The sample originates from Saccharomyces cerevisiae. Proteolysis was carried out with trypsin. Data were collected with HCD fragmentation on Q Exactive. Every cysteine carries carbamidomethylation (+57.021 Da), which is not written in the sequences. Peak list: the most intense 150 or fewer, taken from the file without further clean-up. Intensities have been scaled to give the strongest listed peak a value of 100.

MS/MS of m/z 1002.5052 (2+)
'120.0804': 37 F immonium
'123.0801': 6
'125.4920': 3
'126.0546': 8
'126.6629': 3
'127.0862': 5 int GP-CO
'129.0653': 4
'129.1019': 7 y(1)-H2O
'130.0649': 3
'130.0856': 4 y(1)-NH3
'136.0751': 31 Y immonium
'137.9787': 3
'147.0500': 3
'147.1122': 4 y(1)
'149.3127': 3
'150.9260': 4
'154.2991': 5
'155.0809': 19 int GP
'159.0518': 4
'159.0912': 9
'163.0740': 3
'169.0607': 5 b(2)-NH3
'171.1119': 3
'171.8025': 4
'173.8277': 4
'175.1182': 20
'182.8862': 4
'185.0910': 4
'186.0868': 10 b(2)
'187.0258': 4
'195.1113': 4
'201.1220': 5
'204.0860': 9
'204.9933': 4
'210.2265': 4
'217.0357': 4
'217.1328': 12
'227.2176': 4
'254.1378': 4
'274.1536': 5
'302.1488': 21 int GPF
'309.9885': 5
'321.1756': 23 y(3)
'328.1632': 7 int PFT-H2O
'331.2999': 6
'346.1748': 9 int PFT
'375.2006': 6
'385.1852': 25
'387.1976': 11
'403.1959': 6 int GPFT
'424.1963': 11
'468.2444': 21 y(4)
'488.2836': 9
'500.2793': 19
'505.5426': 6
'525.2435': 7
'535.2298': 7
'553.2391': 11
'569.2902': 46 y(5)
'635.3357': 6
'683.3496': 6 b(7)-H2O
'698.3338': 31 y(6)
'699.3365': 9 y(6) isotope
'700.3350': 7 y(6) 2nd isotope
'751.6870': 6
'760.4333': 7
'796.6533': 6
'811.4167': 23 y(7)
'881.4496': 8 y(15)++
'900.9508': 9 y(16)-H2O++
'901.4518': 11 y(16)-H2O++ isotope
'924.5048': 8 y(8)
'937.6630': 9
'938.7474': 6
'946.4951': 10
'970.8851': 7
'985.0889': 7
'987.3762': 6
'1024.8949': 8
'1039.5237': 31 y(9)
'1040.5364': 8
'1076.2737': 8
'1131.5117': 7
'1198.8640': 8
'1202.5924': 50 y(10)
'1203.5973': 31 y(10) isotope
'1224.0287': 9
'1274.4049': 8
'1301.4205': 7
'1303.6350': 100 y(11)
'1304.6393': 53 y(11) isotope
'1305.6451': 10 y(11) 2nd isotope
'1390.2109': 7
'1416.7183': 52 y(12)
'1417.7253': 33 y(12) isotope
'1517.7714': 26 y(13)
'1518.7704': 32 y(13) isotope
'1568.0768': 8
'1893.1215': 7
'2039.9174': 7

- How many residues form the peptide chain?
  18 residues.

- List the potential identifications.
  GQGPFTLTYDIIETFSSK - 0.99

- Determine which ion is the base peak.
  You are looking at y(11) at m/z 1303.6350, which corresponds to the last 11 residues (TYDIIETFSSK), charge 1+.

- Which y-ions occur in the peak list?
  y1, y3, y4, y5, y6, y7, y8, y9, y10, y11, y12, y13 and y15.